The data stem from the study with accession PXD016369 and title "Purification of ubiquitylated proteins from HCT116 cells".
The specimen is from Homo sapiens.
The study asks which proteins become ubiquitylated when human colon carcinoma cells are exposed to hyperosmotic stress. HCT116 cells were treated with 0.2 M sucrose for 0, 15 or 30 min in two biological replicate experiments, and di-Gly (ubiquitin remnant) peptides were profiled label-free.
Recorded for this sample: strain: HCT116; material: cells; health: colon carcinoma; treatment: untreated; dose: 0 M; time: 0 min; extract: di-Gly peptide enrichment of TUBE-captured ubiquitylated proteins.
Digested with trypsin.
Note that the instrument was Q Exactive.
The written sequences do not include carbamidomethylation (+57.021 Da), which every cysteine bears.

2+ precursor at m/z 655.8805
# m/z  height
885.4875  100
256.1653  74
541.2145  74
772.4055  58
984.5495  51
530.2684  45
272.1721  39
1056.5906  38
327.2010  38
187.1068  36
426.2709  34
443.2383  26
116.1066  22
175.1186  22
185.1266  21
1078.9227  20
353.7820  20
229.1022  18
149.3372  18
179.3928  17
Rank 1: AALAVLK[GG]SGNPR (0.99)
PTMs: a diglycine remnant of ubiquitin on K7 | Chemical formula: C56H99N19O17 | Calculated mass: 1309.7466 Da | Share of listed intensity explained: 66% | Bonds covered: 8 of 11 | Protein: Cyclin-A2 (CCNA2, P20248) | Observed mass: 1309.746 Da
Peak identities: 885.4875 = y7+, 256.1653 = b3+, 772.4055 = y6+, 984.5495 = y8+, 530.2684 = y5+, 272.1721 = y2+, 327.2010 = b4+, 426.2709 = b5+, 443.2383 = y4+, 175.1186 = y1+, 185.1266 = internal AL